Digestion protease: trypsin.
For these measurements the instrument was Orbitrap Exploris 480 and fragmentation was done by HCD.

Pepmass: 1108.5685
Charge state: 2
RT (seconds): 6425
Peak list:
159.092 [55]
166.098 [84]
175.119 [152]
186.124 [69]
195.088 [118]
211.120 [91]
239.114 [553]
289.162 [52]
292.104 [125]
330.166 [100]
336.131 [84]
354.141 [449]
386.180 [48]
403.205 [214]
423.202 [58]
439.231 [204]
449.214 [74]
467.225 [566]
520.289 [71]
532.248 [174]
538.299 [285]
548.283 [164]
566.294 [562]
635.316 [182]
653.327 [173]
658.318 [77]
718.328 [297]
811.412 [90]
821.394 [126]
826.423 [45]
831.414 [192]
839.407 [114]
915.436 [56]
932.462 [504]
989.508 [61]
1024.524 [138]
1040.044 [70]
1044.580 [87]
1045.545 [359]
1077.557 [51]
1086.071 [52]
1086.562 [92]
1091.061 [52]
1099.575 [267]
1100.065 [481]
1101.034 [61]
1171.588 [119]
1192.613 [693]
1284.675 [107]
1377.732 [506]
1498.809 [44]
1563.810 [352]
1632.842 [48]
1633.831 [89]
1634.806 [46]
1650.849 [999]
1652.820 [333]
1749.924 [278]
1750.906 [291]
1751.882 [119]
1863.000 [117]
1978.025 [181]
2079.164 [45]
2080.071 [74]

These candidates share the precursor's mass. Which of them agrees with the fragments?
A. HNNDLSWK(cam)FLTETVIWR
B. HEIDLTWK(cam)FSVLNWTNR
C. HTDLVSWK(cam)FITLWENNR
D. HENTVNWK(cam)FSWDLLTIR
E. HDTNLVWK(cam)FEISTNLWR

C = HTDLVSWK(cam)FITLWENNR. The counts of b and y ions that match are 2 for A, 4 for B, 27 for C, 2 for D and 4 for E.

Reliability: good
Labelled peaks: {"Imm-W": 159.092, "y1": 175.119, "a2": 211.120, "b2": 239.114, "y2": 289.162, "TDL internal": 330.166, "b3-H2O": 336.131, "b3": 354.141, "y3-NH3": 386.180, "y3": 403.205, "a4": 439.231, "b4-H2O": 449.214, "b4": 467.225, "y4": 532.248, "a5": 538.299, "b5-H2O": 548.283, "b5": 566.294, "b6-H2O": 635.316, "b6": 653.327, "y5": 718.328, "a7": 811.412, "b7-H2O": 821.394, "y6": 831.414, "b7": 839.407, "y7-NH3": 915.436, "y7": 932.462, "y15++": 989.508, "b8": 1024.524, "y16++": 1040.044, "y8": 1045.545, "parent-NH3++": 1100.065, "b9": 1171.588, "y9": 1192.613, "b10": 1284.675, "y10": 1377.732, "b12": 1498.809, "y11": 1563.810, "y12-H2O": 1632.842, "y12": 1650.849, "y13": 1749.924, "y14": 1863.000, "y15": 1978.025}